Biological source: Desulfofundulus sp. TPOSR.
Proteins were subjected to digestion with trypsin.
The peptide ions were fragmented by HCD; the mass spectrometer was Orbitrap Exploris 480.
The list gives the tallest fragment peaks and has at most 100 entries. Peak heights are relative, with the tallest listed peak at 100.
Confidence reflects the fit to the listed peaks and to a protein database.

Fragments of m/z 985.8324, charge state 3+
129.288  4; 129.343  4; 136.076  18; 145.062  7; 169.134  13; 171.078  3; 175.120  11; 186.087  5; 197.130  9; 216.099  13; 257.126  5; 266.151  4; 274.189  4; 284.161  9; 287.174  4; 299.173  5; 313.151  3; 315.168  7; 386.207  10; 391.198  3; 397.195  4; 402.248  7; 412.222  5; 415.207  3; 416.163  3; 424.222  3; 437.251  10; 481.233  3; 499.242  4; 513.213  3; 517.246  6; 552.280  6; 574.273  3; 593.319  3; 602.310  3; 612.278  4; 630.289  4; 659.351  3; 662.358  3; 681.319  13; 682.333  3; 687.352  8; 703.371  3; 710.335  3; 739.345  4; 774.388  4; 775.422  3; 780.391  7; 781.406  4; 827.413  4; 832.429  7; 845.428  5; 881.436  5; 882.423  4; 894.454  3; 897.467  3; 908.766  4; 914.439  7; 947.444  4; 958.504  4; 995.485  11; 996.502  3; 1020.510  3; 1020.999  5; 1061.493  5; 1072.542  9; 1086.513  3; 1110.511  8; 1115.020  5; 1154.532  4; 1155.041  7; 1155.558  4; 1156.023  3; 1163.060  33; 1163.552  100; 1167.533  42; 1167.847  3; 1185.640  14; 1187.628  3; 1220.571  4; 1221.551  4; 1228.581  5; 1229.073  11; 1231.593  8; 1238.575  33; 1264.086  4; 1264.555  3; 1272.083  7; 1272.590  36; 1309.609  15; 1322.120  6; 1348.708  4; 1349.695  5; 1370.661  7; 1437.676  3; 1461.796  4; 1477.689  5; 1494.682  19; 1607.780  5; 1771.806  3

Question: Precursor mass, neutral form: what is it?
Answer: 2954.475 Da, from (m/z − 1.00728) × 3.

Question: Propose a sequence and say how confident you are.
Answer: SGAVAMGLSAINLYIGQAAGDNTVEDYVR (confidence 90%)

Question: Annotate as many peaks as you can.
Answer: 136.076 immonium Y | 145.062 b2 | 175.120 y1 | 186.087 internal-GQ | 216.099 b3 | 257.126 internal-GQA | 274.189 y2 | 287.174 a4 | 299.173 internal-AIN | 315.168 b4 | 386.207 b5 | 391.198 internal-NLY | 437.251 y3 | 499.242 b6-H2O | 517.246 b6 | 552.280 y4 | 574.273 b7 | 681.319 y5 | 687.352 b8 | 710.335 y13-H2O++ | 739.345 y14-NH3++ | 774.388 b9 | 780.391 y6 | 827.413 b10-H2O | 845.428 b10 | 881.436 y7 | 958.504 b11 | 995.485 y8 | 1072.542 b12 | 1110.511 y9 | 1167.533 y10 | 1185.640 b13 | 1220.571 y11-H2O | 1221.551 y11-NH3 | 1238.575 y11 | 1309.609 y12 | 1348.708 b14 | 1437.676 y13 | 1461.796 b15 | 1477.689 y14-NH3 | 1494.682 y14 | 1607.780 y15

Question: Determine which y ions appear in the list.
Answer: y1, y2, y3, y4, y5, y6, y7, y8, y9, y10, y11, y12, y13, y14 and y15.

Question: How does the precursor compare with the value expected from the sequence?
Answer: The calculated m/z is 985.8221, so the error is +10.5 ppm.

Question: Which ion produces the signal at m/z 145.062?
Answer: The ion b2 accounts for m/z 145.062: the first 2 residues (SG), charge 1+.

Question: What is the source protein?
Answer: Adenylyl-sulfate reductase subunit alpha (aprA, A0A6N7ITY8, Desulfofundulus thermobenzoicus), residues 51 to 79; number of other genes with the same peptide: 1.